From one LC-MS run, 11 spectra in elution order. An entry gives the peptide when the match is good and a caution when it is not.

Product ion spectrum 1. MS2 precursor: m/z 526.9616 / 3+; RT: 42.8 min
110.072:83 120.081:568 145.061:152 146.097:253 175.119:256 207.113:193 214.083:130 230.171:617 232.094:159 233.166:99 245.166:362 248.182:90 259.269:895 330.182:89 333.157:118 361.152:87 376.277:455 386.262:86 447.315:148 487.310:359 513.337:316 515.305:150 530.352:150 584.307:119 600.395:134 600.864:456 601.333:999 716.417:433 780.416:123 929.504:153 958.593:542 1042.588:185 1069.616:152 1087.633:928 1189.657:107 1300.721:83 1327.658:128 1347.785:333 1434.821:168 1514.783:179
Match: SGSFIEK[+229.1629]PLSER
Posterior probability: 99%
Lower-ranked matches: none
Elemental formula: C67[13C]4H116N17[15N]O22; Explained intensity: 56%; From protein: Uncharacterized FAD-linked oxidoreductase YgaK (ygaK, Q796Y5)
Assignments: 601.333 = y5, 1087.633 = y7, 230.171 = tag ion, 120.081 = immonium F, 958.593 = y6, 600.864 = y8 2+, 487.310 = int(EK[+229.1629]), 1347.785 = y9, 175.119 = y1, 1434.821 = y10, 232.094 = b3, 1069.616 = y7-H2O, 145.061 = b2, 600.395 = int(IEK[+229.1629]), 214.083 = b3-H2O, 584.307 = y5-NH3, 361.152 = b4-H2O

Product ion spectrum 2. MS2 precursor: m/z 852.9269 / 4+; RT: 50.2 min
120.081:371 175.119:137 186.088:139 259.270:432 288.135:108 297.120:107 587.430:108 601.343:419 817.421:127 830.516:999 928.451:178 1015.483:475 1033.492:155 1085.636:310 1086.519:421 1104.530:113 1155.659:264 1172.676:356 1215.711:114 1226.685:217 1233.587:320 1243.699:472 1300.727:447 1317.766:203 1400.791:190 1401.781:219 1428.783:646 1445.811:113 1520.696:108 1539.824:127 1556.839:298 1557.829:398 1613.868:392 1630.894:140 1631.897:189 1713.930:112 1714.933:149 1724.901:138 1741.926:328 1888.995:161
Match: unassigned

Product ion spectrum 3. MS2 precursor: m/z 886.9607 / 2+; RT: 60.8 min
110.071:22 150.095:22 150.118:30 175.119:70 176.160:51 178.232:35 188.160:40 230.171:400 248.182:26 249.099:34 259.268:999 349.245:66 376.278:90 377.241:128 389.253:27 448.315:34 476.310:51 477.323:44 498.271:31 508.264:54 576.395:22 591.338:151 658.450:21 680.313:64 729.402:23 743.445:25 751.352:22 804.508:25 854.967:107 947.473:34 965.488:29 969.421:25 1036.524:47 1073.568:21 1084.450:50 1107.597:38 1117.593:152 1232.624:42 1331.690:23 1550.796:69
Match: [+229.1629]-YDGDAW[+31.9898]DIVTK[+229.1629]
Posterior probability: 40%
Lower-ranked matches: none
Assignments: 230.171 = tag ion, 376.278 = y1, 680.313 = b4, 508.264 = b2, 1084.450 = b7, 477.323 = y2, 804.508 = y5, 969.421 = b6, 751.352 = b5, 576.395 = y3

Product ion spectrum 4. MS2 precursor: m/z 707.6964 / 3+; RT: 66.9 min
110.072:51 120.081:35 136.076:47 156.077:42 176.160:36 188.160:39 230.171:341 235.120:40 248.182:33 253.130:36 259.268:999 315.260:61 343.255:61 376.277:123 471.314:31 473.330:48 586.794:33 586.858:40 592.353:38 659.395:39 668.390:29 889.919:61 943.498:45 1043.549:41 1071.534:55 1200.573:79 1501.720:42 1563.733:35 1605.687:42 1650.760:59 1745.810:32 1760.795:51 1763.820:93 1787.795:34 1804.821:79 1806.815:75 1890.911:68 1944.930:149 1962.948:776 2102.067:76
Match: [+229.1629]-LQSGTGFEELSESEK[+229.1629] + a sodium ion in place of a proton (+21.982 Da) (site open)
Posterior probability: 90%
Lower-ranked matches: none
From protein: FMN-dependent NADH:quinone oxidoreductase 2 (azoR2, O32224)
Assignments: 230.171 = tag ion, 376.277 = y1, 1200.573 = b9, 889.919 = y14 2+, 315.260 = a1, 343.255 = b1, 1650.760 = y13, 1071.534 = b8, 592.353 = y3, 1563.733 = y12, 120.081 = immonium F, 1745.810 = b14, 471.314 = b2

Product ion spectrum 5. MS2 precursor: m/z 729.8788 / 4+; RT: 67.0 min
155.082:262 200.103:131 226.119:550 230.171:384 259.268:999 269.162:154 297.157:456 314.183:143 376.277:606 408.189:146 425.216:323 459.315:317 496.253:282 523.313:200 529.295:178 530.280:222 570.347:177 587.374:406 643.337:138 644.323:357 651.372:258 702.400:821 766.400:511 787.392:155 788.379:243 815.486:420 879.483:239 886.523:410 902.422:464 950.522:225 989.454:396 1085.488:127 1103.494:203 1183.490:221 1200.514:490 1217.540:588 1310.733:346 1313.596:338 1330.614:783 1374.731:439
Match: [+229.1629]-AN[+0.9840]NNSGNSNNLLVPGAAQAIDQM[+15.9949]K[+229.1629]
Posterior probability: 30%
Lower-ranked matches: [+229.1629]-ANN[+0.9840]NSGNSNNLLVPGAAQAIDQM[+15.9949]K[+229.1629], 25%; [+229.1629]-ANNN[+0.9840]SGNSNNLLVPGAAQAIDQM[+15.9949]K[+229.1629], 25%; [+229.1629]-ANNNSGN[+0.9840]SNNLLVPGAAQAIDQM[+15.9949]K[+229.1629], 15%
Positional isomers that this scan does not fully resolve.
From protein: Small, acid-soluble spore protein A (sspA, P04831)
Assignments, taking the likeliest candidate: 702.400 = y4-CH4SO, 1330.614 = b11, 376.277 = y1, 1217.540 = b10, 226.119 = int(PGA), 766.400 = y4, 1200.514 = b10-NH3, 902.422 = b7, 297.157 = int(PGAA), 1374.731 = y11, 815.486 = y5-CH4SO, 886.523 = y6-CH4SO, 587.374 = y3-CH4SO, 989.454 = b8, 230.171 = tag ion, 644.323 = b4, 1310.733 = y11-CH4SO, 1313.596 = b11-NH3, 425.216 = int(PGAAQ), 459.315 = y2-CH4SO, 496.253 = int(PGAAQA), 155.082 = int(PG), 651.372 = y3, 788.379 = b6, 879.483 = y5, 950.522 = y6, 530.280 = b3, 1103.494 = b9, 523.313 = y2, 200.103 = int(AQ), 1085.488 = b9-H2O

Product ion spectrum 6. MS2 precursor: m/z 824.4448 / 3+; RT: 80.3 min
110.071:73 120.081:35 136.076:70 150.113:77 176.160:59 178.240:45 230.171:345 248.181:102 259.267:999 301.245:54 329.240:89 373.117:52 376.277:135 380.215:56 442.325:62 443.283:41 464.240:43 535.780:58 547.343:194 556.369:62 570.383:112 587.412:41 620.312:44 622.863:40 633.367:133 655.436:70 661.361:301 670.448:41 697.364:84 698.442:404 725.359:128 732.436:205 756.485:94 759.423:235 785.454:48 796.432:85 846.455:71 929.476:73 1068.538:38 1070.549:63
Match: [+229.1629]-VLQQPN[+0.9840]C[+57.0215]LEVTISPN[+0.9840]GNK[+229.1629]
Posterior probability: 95%
Lower-ranked matches: none
Elemental formula: C101[13C]8H181N25[15N]2O35S; Explained intensity: 39%; From protein: Spore coat protein E (cotE, P14016)
Assignments: 698.442 = b4, 230.171 = tag ion, 759.423 = y5, 547.343 = y3, 376.277 = y1, 570.383 = b3, 329.240 = b1, 846.455 = y6, 1070.549 = b7, 442.325 = b2, 380.215 = y5 2+, 301.245 = a1, 373.117 = int(PN[+0.9840]C[+57.0215]), 670.448 = a4

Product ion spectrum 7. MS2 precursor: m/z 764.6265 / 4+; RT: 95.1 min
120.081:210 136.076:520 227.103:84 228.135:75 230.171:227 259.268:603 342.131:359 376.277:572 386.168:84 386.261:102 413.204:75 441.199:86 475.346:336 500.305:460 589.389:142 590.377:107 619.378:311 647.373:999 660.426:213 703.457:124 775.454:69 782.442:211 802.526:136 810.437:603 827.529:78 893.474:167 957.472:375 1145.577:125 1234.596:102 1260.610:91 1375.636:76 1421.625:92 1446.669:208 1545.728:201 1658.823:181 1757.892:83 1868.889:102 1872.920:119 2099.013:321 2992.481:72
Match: [+229.1629]-GVNFYM[+15.9949]PEDVLVADDFSNDANVK[+229.1629], carrying a sodium ion in place of a proton (+21.982 Da) at an undetermined site
Posterior probability: 90%
Lower-ranked matches: none
From protein: Phosphoglycerate kinase (pgk, P40924)
Assignments: 647.373 = b4, 810.437 = b5, 376.277 = y1, 136.076 = immonium Y, 500.305 = b3, 957.472 = b6, 342.131 = int(PED), 475.346 = y2, 2099.013 = y17, 619.378 = a4, 230.171 = tag ion, 660.426 = y4, 782.442 = a5, 120.081 = immonium F, 1446.669 = y11, 1545.728 = y12, 1658.823 = y13, 893.474 = b6-CH4SO, 589.389 = y3, 1872.920 = y15, 386.261 = b2, 1234.596 = b9-CH4SO, 1868.889 = b15-CH4SO, 1260.610 = y9, 441.199 = int(PEDV), 227.103 = int(PE), 1757.892 = y14, 1375.636 = y10, 775.454 = y5

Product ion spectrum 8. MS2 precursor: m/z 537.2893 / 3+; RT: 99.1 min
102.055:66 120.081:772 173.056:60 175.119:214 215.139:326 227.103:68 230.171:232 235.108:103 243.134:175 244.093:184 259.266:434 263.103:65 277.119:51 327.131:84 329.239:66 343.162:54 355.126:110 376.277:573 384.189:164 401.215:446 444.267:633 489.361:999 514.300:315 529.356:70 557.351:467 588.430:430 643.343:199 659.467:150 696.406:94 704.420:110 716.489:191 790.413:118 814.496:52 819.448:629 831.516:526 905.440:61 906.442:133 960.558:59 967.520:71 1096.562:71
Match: [+229.1629]-VDLFDFELPER via the M+1 peak
Posterior probability: 99%
Lower-ranked matches: none
Elemental formula: C72[13C]4H114N15[15N]O22; Explained intensity: 57%; From protein: S-adenosylmethionine:tRNA ribosyltransferase-isomerase (queA, O32054)
Assignments: 120.081 = immonium F, 444.267 = b2, 819.448 = b5, 557.351 = b3, 401.215 = y3, 215.139 = int(EL-CO), 514.300 = y4, 230.171 = tag ion, 175.119 = y1, 643.343 = y5, 243.134 = int(EL), 384.189 = y3-NH3, 906.442 = y7 M+1, 790.413 = y6, 704.420 = b4, 235.108 = int(FD-CO), 529.356 = a3, 227.103 = int(PE), 102.055 = immonium E, 329.239 = b1, 263.103 = int(FD), 905.440 = y7, 277.119 = int(FE)

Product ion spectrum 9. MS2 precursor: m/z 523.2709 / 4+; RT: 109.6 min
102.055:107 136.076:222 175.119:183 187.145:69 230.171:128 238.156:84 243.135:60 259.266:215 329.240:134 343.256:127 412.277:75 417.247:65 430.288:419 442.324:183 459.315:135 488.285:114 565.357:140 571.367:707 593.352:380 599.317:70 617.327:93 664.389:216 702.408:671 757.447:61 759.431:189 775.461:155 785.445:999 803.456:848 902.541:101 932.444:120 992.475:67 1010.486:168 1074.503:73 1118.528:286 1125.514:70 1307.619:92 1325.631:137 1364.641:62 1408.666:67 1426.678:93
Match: [+229.1629]-LSYATSLDLLEEAIER, carrying a potassium ion in place of a proton (+37.956 Da) at an undetermined site
Posterior probability: 90%
Lower-ranked matches: none
From protein: Aspartate aminotransferase (aspB, P53001)
Assignments: 430.288 = b2, 593.352 = b3, 1118.528 = b8, 136.076 = immonium Y, 664.389 = b4, 175.119 = y1, 565.357 = a3, 1325.631 = y11, 230.171 = tag ion, 343.256 = b1, 488.285 = y4, 102.055 = immonium E, 1426.678 = y12, 617.327 = y5, 1307.619 = y11-H2O, 412.277 = b2-H2O, 1125.514 = y9, 599.317 = y5-H2O, 1408.666 = y12-H2O, 417.247 = y3

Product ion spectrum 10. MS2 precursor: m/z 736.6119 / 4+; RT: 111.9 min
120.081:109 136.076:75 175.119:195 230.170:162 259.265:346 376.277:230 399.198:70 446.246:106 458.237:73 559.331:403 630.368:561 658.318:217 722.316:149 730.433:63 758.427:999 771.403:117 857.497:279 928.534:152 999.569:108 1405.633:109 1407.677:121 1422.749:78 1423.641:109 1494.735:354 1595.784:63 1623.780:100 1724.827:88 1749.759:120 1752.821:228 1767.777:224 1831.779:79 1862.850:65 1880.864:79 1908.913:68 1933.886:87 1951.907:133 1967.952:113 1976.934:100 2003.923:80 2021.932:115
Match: [+229.1629]-ESIAQVAAISAADEEVGSLIAEAM[+15.9949]ER, carrying a potassium ion in place of a proton (+37.956 Da) at an undetermined site
Posterior probability: 90%
Lower-ranked matches: none
Assignments: 758.427 = b5, 630.368 = b4, 559.331 = b3, 1494.735 = b13, 857.497 = b6, 1752.821 = b15, 1767.777 = y17-CH4SO, 658.318 = y6-CH4SO, 175.119 = y1, 230.170 = tag ion, 928.534 = b7, 722.316 = y6, 1951.907 = y19-CH4SO, 771.403 = y7-CH4SO, 999.569 = b8, 446.246 = b2, 1623.780 = b14, 1724.827 = a15, 1831.779 = y17, 1880.864 = y18-CH4SO, 458.237 = y4-CH4SO, 1908.913 = b17, 730.433 = a5, 1595.784 = a14

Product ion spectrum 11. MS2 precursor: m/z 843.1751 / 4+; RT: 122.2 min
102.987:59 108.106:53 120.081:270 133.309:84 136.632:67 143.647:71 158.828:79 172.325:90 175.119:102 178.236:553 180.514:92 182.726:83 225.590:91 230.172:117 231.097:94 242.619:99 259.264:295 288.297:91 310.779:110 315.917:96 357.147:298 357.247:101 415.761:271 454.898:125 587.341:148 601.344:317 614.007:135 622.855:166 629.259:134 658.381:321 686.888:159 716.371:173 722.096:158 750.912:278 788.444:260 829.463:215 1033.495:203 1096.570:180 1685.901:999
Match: [+229.1629]-K[+229.1629]QN[+0.9840]QQSAAGQGQFGTEFASETNAQQVR
Posterior probability: 75%
Lower-ranked matches: [+229.1629]-K[+229.1629]Q[+0.9840]NQQSAAGQGQFGTEFASETNAQQVR, 10%
Positional isomers that this scan does not fully resolve.
From protein: Small, acid-soluble spore protein gamma-type (sspE, P07784)
Assignments, taking the likeliest candidate: 1685.901 = b12, 601.344 = y5, 750.912 = b10 2+, 415.761 = b3 2+, 120.081 = immonium F, 622.855 = b7 2+, 686.888 = b9 2+, 587.341 = b6 2+, 230.172 = tag ion, 175.119 = y1, 231.097 = int(TE)

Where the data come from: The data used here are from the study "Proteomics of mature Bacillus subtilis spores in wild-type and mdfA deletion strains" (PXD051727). The sample was prepared from Bacillus subtilis PY79. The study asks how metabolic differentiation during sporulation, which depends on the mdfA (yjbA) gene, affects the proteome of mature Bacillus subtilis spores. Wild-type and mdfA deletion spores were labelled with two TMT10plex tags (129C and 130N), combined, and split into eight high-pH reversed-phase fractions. Sample conditions: strain: PY79; material: mature spores; extract: high pH reversed-phase peptide fraction; fraction: 3. The proteins underwent trypsin digestion. Spectra were acquired on Orbitrap Fusion.